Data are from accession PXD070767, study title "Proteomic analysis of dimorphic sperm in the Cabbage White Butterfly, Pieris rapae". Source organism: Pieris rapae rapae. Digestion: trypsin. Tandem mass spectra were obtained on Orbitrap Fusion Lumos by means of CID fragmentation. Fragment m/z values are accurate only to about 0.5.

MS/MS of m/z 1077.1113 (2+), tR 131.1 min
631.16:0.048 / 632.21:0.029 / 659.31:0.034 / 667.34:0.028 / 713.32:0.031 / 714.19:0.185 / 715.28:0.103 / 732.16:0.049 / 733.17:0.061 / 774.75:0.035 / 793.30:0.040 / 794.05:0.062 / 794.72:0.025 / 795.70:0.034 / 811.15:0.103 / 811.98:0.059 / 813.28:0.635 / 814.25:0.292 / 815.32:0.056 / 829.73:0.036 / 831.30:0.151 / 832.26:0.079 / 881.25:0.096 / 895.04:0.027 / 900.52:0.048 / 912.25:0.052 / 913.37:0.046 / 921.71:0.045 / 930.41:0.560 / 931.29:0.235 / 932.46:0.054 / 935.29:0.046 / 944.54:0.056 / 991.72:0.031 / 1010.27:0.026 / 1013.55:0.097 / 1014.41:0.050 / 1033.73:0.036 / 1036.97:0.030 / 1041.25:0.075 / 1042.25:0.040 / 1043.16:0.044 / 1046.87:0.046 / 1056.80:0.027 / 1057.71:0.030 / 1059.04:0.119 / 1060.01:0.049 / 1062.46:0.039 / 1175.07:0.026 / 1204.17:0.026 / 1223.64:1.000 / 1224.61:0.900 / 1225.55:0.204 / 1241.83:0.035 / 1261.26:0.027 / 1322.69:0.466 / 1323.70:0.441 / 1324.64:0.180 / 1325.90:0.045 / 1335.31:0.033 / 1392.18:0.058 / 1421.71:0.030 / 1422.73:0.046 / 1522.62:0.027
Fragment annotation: y7 at 659.31, y9 at 900.52, y10 at 1013.55, y12 at 1223.64, y13 at 1322.69, b5 at 631.16, b6 at 732.16, b7 at 831.30, b8 at 930.41, b6-H2O at 714.19, b7-H2O at 813.28, b7 M+1 at 832.26, b8 M+1 at 931.29, y10 M+1 at 1014.41, y12 M+1 at 1224.61, y13 M+1 at 1323.70
Plausible peptides:
1. [-17.0265]-QYLDQTVVPILLQGLSALAK (0.90)
Modifications: cyclisation to pyroglutamate on the N-terminus | Precursor error: -2.9 ppm | Matched intensity: 64% | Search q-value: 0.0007 | Measured neutral mass: 2152.208 Da